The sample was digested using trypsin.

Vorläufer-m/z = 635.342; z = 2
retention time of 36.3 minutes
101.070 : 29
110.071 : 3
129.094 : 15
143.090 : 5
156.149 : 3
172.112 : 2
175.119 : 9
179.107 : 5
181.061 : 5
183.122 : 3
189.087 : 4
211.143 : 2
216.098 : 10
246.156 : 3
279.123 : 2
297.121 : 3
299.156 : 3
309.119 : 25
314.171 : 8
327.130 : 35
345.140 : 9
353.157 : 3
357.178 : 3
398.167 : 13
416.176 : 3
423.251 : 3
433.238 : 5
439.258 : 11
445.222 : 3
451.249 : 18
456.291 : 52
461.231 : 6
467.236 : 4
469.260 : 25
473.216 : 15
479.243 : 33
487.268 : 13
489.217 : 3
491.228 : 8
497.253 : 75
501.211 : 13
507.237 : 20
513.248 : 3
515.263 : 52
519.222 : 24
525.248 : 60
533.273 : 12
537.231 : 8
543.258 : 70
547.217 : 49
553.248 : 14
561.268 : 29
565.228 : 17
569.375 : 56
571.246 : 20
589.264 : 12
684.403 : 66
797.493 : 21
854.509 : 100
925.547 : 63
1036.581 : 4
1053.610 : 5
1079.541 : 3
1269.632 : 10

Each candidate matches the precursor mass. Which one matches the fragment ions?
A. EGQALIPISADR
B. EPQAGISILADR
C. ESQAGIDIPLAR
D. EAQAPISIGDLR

ESQAGIDIPLAR, labeled C. Ion types: b and y; matched: 1 for A, 1 for B, 11 for C and 1 for D.

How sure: confident
Assigned peaks: 101.070 imm(Q); 175.119 y1; 189.087 a2; 246.156 y2; 327.130 b3-H2O; 345.140 b3; 357.178 internal AGID; 398.167 b4-H2O; 416.176 b4; 439.258 internal IDIP; 456.291 y4; 569.375 y5; 684.403 y6; 797.493 y7; 854.509 y8; 925.547 y9; 1036.581 y10-NH3; 1053.610 y10